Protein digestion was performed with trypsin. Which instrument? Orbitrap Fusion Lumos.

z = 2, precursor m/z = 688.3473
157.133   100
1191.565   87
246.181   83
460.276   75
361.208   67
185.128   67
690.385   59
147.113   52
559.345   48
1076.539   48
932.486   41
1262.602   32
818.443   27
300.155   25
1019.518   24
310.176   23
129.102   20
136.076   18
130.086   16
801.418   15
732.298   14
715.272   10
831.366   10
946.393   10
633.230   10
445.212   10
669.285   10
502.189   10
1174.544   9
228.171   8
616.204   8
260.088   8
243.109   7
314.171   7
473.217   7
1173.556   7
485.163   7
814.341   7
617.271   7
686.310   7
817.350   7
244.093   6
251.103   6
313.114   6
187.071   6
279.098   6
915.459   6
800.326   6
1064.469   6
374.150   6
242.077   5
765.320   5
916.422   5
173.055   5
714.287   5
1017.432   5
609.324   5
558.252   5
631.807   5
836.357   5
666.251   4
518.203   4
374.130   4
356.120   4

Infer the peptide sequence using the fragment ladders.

The neutral mass of the precursor (m/z 688.3473, 2+) is 1374.680 Da.

y series, reading in from the C-terminus, initial value water plus a proton (19.018):
y1 147.113: +128.095 = K
y2 246.181: +99.068 = V
y3 361.208: +115.027 = D
y4 460.276: +99.068 = V
y5 559.345: +99.069 = V
y6 690.385: +131.040 = M
y7 818.443: +128.058 = Q
y8 932.486: +114.043 = N
y9 1019.518: +87.032 = S
y10 1076.539: +57.021 = G
y11 1191.565: +115.026 = possibly D
y12 1262.602: +71.037 = A
Subtracting the last y ion from MH+: 113.09 = L/I

Take a proton (1.007) as the start and read the b series from the N-terminus:
b2 185.128: +184.121 = maybe A + L/I; order not shown
b3 300.155: +115.027 = possibly D
b? 558.252: +258.097 = possibly E + E
b? 686.310: +128.058 = Q
b? 817.350: +131.040 = M
b? 916.422: +99.072 = V

That gives LA[115.027 Da]GSNQMVVDVK; these steps do not settle the rest. Each L may be isoleucine.

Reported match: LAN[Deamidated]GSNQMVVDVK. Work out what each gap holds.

Gap 115.027 -> N[Deamidated] (115.027)
Total: 1374.681 Da calculated, 1374.680 Da from the precursor.

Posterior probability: 99%
What each peak is:
a2: 157.13
y11: 1191.57
y2: 246.18
y4: 460.28
y3: 361.21
b2: 185.13
y6: 690.39
y1: 147.11
y5: 559.35
y10: 1076.54
y8: 932.49
y12: 1262.60
y7: 818.44
b3: 300.16
y9: 1019.52
y1-H2O: 129.10
y1-NH3: 130.09
y7-NH3: 801.42
int(MVVD): 445.21
b7-NH3: 669.29
y11-NH3: 1174.54
y2-H2O: 228.17
int(N[Deamidated]GS): 260.09
int(NQ): 243.11
int(VVD): 314.17
int(NQMV): 473.22
y11-H2O: 1173.56
b7: 686.31
b8: 817.35
int(AN[Deamidated]G): 244.09
int(AN[Deamidated]): 187.07
y8-NH3: 915.46
b8-NH3: 800.33
int(NQM): 374.15
int(N[Deamidated]GS-H2O): 242.08
b9: 916.42
int(N[Deamidated]G): 173.06
b6: 558.25
y12^2: 631.81
int(N[Deamidated]GSN): 374.13